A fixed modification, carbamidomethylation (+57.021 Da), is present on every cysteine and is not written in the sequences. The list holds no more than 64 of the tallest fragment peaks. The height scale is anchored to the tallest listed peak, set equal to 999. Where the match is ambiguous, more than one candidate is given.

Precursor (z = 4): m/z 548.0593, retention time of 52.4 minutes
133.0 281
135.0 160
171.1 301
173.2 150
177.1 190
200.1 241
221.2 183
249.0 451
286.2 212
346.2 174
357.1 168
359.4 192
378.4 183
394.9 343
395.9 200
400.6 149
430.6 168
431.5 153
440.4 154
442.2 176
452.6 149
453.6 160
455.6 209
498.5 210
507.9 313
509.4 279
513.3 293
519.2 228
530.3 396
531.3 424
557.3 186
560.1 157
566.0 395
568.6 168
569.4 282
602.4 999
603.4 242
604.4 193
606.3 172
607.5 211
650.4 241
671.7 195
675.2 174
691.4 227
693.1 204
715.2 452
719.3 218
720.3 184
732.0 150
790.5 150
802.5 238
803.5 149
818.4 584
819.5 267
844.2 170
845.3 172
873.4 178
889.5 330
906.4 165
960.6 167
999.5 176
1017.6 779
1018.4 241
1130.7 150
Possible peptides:
* FTNKDIVAQIVSASIAGDIVK [99%]
PTMs: none
Elemental formula: C98H165N25O31
Precursor mass error: -1.0 ppm
Explained intensity: 48%
Bond coverage: 13 of 20
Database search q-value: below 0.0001
Peak labels:
133.0 281 ?
135.0 160 ?
171.1 301 ?
173.2 150 ?
177.1 190 ?
200.1 241 ?
221.2 183 a2
249.0 451 b2
286.2 212 ?
346.2 174 ?
357.1 168 ?
359.4 192 y3
378.4 183 ?
394.9 343 ?
395.9 200 ?
400.6 149 ?
430.6 168 ?
431.5 153 ?
440.4 154 ?
442.2 176 ?
452.6 149 ?
453.6 160 ?
455.6 209 ?
498.5 210 ?
507.9 313 ?
509.4 279 b9++
513.3 293 y5-H2O
519.2 228 ?
530.3 396 y11++
531.3 424 y5
557.3 186 ?
560.1 157 ?
566.0 395 b10++
568.6 168 ?
569.4 282 ?
602.4 999 y6
603.4 242 y6 13C
604.4 193 ?
606.3 172 b5
607.5 211 ?
650.4 241 ?
671.7 195 ?
675.2 174 ?
691.4 227 ?
693.1 204 ?
715.2 452 ?
719.3 218 b6
720.3 184 ?
732.0 150 ?
790.5 150 a7
802.5 238 y8
803.5 149 y8 13C
818.4 584 b7
819.5 267 b7 13C
844.2 170 ?
845.3 172 ?
873.4 178 y9
889.5 330 b8
906.4 165 ?
960.6 167 y10
999.5 176 b9-H2O
1017.6 779 b9
1018.4 241 b9 13C
1130.7 150 b10

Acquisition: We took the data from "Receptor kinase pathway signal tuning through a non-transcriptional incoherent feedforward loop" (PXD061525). The sample was taken from Arabidopsis thaliana. Conditions of this sample: treatment: CLE45 peptide; material: roots; dose: 20 nM; time: 3 h treatment; extract: anti-GFP immunoprecipitate, gel lane 15-250 kDa. The proteins had been digested by trypsin. The measurements were made on Orbitrap Fusion. The fragment scans are low resolution (about ±0.5 m/z).